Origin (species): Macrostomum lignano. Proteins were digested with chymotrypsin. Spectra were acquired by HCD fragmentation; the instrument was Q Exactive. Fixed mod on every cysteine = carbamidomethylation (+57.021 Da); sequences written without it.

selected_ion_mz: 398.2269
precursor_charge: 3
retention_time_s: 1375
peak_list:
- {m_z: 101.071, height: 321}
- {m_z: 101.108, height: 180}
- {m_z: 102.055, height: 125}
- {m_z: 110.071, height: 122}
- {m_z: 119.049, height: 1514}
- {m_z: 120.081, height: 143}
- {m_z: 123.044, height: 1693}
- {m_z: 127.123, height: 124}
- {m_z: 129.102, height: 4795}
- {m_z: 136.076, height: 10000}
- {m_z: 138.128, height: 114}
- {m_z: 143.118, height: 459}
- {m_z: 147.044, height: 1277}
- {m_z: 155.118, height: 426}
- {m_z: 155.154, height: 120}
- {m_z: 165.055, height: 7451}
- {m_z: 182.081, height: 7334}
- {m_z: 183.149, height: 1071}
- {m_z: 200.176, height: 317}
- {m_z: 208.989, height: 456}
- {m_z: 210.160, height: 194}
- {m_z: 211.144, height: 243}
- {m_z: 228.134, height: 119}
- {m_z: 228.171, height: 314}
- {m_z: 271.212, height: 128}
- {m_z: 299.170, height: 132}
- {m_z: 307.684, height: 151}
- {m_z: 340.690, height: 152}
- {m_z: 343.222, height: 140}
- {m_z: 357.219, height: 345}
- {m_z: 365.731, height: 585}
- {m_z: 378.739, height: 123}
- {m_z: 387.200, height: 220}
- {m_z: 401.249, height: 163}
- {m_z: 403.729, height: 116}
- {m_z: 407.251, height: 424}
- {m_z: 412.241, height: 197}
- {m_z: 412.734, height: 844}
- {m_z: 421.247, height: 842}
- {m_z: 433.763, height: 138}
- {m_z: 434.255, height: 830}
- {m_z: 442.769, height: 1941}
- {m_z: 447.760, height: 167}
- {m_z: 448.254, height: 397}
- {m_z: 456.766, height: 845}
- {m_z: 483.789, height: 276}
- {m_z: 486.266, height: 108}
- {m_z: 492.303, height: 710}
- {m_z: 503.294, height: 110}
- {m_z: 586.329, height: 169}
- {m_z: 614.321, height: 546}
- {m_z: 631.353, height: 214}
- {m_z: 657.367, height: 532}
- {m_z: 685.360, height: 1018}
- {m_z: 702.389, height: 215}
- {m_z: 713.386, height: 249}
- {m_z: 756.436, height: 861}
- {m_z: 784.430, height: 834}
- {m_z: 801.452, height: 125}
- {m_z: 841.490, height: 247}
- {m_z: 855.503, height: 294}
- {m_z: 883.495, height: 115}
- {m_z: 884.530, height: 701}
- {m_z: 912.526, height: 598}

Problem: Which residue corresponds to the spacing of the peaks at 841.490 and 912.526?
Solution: The difference is 71.036, which corresponds to alanine (A), residue mass 71.037.

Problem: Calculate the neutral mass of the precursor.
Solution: Multiplying (m/z − 1.00728) by 3 gives a neutral mass of 1191.659 Da.

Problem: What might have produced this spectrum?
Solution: {"KVTERVQAVY": 0.99}

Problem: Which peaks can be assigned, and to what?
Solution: 101.071 Q immonium, 101.108 a1, 102.055 E immonium, 136.076 Y immonium, 182.081 y1, 200.176 a2, 210.160 b2-H2O, 211.144 b2-NH3, 228.134 internal VQ, 228.171 b2, 299.170 b5-NH3++, 307.684 b5++, 357.219 b6++, 387.200 internal TER, 412.241 b7-H2O++, 412.734 b7-NH3++, 421.247 b7++, 447.760 b8-H2O++, 448.254 b8-NH3++, 456.766 b8++, 486.266 internal VTER, 841.490 b7, 884.530 a8, 912.526 b8

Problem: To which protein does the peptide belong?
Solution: VWFD domain-containing protein (A0A1I8H5S9), residues 960 to 969; the same sequence is also encoded elsewhere (other genes: 3).

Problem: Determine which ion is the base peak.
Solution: Peak m/z 136.076 -> Y immonium: the immonium ion of tyrosine.